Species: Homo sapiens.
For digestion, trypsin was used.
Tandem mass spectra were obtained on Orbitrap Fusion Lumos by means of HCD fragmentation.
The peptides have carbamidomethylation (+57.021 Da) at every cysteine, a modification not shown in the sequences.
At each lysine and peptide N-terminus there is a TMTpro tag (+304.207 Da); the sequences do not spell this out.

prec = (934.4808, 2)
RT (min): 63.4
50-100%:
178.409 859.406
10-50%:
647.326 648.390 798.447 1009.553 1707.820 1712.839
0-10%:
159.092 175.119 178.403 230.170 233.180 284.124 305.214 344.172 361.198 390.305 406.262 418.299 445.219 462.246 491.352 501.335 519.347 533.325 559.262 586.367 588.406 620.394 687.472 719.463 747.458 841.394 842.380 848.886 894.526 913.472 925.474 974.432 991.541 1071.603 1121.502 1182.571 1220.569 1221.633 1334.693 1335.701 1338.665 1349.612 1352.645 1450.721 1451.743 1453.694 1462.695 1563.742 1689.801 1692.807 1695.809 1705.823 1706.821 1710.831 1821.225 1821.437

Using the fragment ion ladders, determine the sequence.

The neutral mass is 1866.947 Da for the 2+ precursor at m/z 934.4808.

y-ion ladder, read starting at the C-terminus, from H2O plus a proton (19.018):
y1 175.119: +156.101 = R
y2 361.198: +186.079 = W
y3 462.246: +101.048 = T
y5 647.326: +185.080 = a gap (could be A + N, or G + Q, in either order)
y7 859.406: +212.080 = a gap (could be D + P, in either order)
y8 974.432: +115.026 = D
y9 1121.502: +147.070 = F
y10 1220.569: +99.067 = V
y11 1349.612: +129.043 = E
y12 1462.695: +113.083 = L/I
From the last y ion to the whole peptide (MH+): 405.26 = T with the terminal +304.21

b series (read from the N-terminus; start 1.007, a proton):
b1 406.262: +405.255 = T with the terminal +304.21
b2 519.347: +113.085 = L/I
b3 648.390: +129.043 = E
b4 747.458: +99.068 = V
b5 894.526: +147.068 = F
b6 1009.553: +115.027 = D
b8 1221.633: +212.080 = a gap (could be D + P, in either order)

These steps get as far as TLEVFD(212.080 Da)(185.080 Da)TWR, leaving the gaps open. L = Leu or Ile.

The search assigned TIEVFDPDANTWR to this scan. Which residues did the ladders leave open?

Gap 212.080 -> PD (212.080)
Gap 185.080 -> AN (185.080)
The peptide's calculated mass is 1866.944 Da.

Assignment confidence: 0.99
What each peak is: 159.092: immonium W; 175.119: y1; 284.124: int. PDA; 305.214: cleaved tag; 344.172: y2-NH3; 361.198: y2; 406.262: b1; 445.219: y3-NH3; 462.246: y3; 491.352: a2; 501.335: b2-H2O; 519.347: b2; 559.262: y4-NH3; 620.394: a3; 647.326: y5; 648.390: b3; 719.463: a4; 747.458: b4; 841.394: y7-H2O; 842.380: y7-NH3; 859.406: y7; 894.526: b5; 925.474: precursor-H2O++; 974.432: y8; 991.541: b6-H2O; 1009.553: b6; 1121.502: y9; 1220.569: y10; 1221.633: b8; 1349.612: y11; 1462.695: y12